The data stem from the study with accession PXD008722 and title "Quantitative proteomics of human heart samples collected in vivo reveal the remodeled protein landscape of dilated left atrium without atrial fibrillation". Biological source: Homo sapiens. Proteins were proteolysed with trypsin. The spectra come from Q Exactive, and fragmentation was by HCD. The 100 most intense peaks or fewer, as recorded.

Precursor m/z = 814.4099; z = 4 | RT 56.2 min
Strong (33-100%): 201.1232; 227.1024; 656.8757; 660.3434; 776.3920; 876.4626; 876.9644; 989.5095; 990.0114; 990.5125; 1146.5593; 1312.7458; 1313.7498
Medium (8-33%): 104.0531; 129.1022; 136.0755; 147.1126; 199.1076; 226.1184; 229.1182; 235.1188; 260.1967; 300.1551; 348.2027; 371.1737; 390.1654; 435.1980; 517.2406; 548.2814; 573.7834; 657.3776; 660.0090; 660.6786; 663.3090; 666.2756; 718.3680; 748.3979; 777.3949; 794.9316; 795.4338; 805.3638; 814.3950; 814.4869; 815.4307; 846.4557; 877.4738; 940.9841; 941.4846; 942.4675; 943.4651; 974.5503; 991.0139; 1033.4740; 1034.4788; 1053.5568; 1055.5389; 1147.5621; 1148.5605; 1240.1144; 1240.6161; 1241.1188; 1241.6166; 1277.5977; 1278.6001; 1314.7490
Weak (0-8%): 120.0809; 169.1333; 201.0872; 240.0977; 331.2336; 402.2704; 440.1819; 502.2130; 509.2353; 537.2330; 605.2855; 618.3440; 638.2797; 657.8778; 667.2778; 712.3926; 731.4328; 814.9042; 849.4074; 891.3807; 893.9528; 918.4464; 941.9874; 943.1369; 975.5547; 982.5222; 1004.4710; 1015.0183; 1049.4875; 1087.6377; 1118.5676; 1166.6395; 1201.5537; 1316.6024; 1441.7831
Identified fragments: [(104.0531, "immonium M"), (120.0809, "immonium F"), (129.1022, "y1-H2O"), (136.0755, "immonium Y"), (147.1126, "y1"), (199.1076, "EP-CO internal"), (201.0872, "AE internal"), (201.1232, "a2"), (226.1184, "PQ internal"), (227.1024, "EP internal"), (229.1182, "b2"), (235.1188, "PH internal"), (260.1967, "y2"), (300.1551, "b3"), (331.2336, "y3"), (348.2027, "PHI internal"), (371.1737, "IPC[+57.0215] internal"), (390.1654, "PEY internal"), (402.2704, "y4"), (435.1980, "AEPH internal"), (440.1819, "EYF internal"), (502.2130, "PC[+57.0215]LM internal"), (517.2406, "b9^2+"), (537.2330, "PEYF internal"), (573.7834, "b10^2+"), (605.2855, "PHIPC[+57.0215] internal"), (618.3440, "y6"), (656.8757, "y12^2+"), (657.3776, "y12^2+ 13C"), (657.8778, "y12^2+ 13C2"), (660.0090, "y17^3+"), (660.3434, "y17^3+ 13C"), (660.6786, "y17^3+ 13C2"), (663.3090, "b6"), (666.2756, "PEYFE internal"), (667.2778, "PEYFE internal 13C"), (712.3926, "y13-H2O^2+"), (718.3680, "PHIPC[+57.0215]L internal"), (731.4328, "y7"), (748.3979, "a7"), (776.3920, "b7"), (777.3949, "b7 13C"), (794.9316, "y14^2+"), (795.4338, "y14^2+ 13C"), (846.4557, "y8"), (876.4626, "y15^2+"), (876.9644, "y15^2+ 13C"), (877.4738, "y15^2+ 13C2"), (940.9841, "y16^2+"), (941.4846, "y16^2+ 13C"), (941.9874, "y16^2+ 13C2"), (974.5503, "y9"), (975.5547, "y9 13C"), (989.5095, "y17^2+"), (990.0114, "y17^2+ 13C"), (990.5125, "y17^2+ 13C2"), (991.0139, "y17^2+ 13C3"), (1033.4740, "b9"), (1034.4788, "b9 13C"), (1087.6377, "y10"), (1118.5676, "a10"), (1146.5593, "b10"), (1147.5621, "b10 13C"), (1148.5605, "b10 13C2"), (1240.1144, "y21^2+"), (1240.6161, "y21^2+ 13C"), (1241.1188, "y21^2+ 13C2"), (1241.6166, "y21^2+ 13C3"), (1277.5977, "b11"), (1278.6001, "b11 13C"), (1312.7458, "y12"), (1313.7498, "y12 13C"), (1314.7490, "y12 13C2"), (1441.7831, "y13")]
Putative peptide: DIAEPHIPC[+57.0215]LMPEYFEPQIKDISEAALK [99%]
Elemental formula: C147H228N34O45S2; Monoisotopic mass: 3253.6039 Da; From protein: Small ribosomal subunit protein mS39 (PTCD3, Q96EY7); Measured neutral mass: 3253.610 Da